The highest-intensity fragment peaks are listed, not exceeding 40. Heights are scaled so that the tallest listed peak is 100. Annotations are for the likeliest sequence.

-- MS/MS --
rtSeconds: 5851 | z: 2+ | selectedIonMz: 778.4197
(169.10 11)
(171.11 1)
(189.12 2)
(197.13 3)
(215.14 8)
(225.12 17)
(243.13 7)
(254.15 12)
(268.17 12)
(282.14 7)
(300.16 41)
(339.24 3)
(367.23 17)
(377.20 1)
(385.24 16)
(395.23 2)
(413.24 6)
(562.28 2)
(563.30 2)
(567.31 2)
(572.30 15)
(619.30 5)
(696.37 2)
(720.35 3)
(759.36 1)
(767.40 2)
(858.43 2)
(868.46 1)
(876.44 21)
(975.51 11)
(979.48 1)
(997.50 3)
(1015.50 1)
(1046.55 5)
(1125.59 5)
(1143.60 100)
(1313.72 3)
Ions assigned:
377.20	y3
562.28	y5
619.30	y6
720.35	y7
876.44	y9
975.51	y10
1046.55	y11
1143.60	y12
572.30	y12++
1313.72	y14
243.13	b2
300.16	b3
413.24	b4
759.36	y8-H2O
858.43	y9-H2O
1125.59	y12-H2O
563.30	y12-H2O++
225.12	b2-H2O
282.14	b3-H2O
395.23	b4-H2O
215.14	a2
385.24	a4
169.10	int(PA)
171.11	int(LG)
268.17	int(GIP)
367.23	int(PAVV)
Best match: ELGIPAVVGTGNATEK
Confidence: confident, 99%
Molecular formula: C67H114N18O24
Monoisotopic mass: 1554.8253 Da
Precursor error: -0.3 ppm
Share of listed intensity explained: 91%
Protein: Phosphoenolpyruvate synthase (ppsA, O67899)
Species: Aquifex aeolicus

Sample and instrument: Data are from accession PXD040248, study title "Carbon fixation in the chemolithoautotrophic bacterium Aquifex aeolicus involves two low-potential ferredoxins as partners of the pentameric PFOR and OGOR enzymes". In terms of species, the sample is from Aquifex aeolicus. Recorded for this sample: strain: VF5; material: cells; medium: SME mineral medium with H2/CO2 and thiosulfate; time: late exponential phase; extract: soluble fraction. Protease for the digest: trypsin. Note that the data were acquired on Q Exactive with HCD fragmentation.